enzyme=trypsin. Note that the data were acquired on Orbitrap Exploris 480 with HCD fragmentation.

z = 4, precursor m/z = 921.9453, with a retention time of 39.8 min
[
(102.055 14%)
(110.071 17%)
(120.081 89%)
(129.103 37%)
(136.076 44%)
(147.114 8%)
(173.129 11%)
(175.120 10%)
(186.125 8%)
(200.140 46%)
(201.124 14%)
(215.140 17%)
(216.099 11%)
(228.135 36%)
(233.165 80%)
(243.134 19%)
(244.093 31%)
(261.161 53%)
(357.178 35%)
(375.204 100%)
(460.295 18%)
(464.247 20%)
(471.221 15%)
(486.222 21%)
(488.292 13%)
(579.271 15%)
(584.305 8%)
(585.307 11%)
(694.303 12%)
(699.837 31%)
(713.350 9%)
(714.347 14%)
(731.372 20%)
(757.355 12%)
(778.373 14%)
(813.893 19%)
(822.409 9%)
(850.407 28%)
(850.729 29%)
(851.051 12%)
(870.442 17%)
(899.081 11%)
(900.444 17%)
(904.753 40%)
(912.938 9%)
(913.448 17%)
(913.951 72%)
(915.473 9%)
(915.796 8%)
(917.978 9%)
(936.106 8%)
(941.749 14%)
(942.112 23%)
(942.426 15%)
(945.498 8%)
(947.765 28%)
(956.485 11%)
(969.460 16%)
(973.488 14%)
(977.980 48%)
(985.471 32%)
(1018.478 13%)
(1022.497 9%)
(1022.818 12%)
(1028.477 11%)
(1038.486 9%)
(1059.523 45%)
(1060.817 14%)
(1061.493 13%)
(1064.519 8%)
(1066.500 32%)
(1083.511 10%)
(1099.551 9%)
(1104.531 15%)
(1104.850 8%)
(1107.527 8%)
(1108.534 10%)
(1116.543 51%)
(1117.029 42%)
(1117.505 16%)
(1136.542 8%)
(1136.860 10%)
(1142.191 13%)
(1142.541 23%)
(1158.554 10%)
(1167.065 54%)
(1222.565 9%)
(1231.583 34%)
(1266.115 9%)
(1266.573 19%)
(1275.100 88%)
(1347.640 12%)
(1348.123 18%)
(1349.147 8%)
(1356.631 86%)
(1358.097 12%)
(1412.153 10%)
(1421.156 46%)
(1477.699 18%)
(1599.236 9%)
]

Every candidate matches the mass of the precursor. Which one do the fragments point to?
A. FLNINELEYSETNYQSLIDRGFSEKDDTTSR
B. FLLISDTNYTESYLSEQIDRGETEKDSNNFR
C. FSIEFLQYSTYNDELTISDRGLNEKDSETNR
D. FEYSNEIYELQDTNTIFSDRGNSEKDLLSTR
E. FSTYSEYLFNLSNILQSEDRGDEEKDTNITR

Which one? A, FLNINELEYSETNYQSLIDRGFSEKDDTTSR.

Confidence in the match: 0.99
Fragment ions: 102.055 is imm. E, 120.081 is imm. F, 136.076 is imm. Y, 173.129 is int SL-CO, 175.120 is y1+, 200.140 is int LN-CO, 201.124 is int SL, 215.140 is int EL-CO, 216.099 is int TN, 228.135 is int LN, 233.165 is a2+, 243.134 is int EL, 244.093 is int NE, 261.161 is b2+, 357.178 is int INE, 375.204 is b3+, 460.295 is a4+, 464.247 is y4+, 471.221 is int NINE, 486.222 is int NELE, 488.292 is b4+, 579.271 is y5+, 585.307 is b5-NH3+, 694.303 is y6+, 699.837 is y12++, 713.350 is b6-H2O+, 714.347 is b6-NH3+, 731.372 is b6+, 757.355 is y13++, 778.373 is y20+++, 813.893 is y14++, 822.409 is y7+, 850.407 is y22+++, 870.442 is y15++, 904.753 is y23+++, 913.951 is y16++, 947.765 is y24+++, 956.485 is b8-NH3+, 969.460 is y17-NH3++, 973.488 is b8+, 977.980 is y17++, 985.471 is y25+++, 1028.477 is y26+++, 1038.486 is y9+, 1059.523 is y18++, 1066.500 is y27+++, 1107.527 is y19-H2O++, 1116.543 is y19++, 1136.542 is b9+, 1142.191 is y29+++, 1158.554 is y20-NH3++, 1167.065 is y20++, 1222.565 is y21-H2O++, 1231.583 is y21++, 1266.573 is y22-NH3++, 1275.100 is y22++, 1347.640 is y23-H2O++, 1348.123 is y23-NH3++, 1356.631 is y23++, 1412.153 is y24-H2O++, 1421.156 is y24++, 1477.699 is y25++, 1599.236 is y27++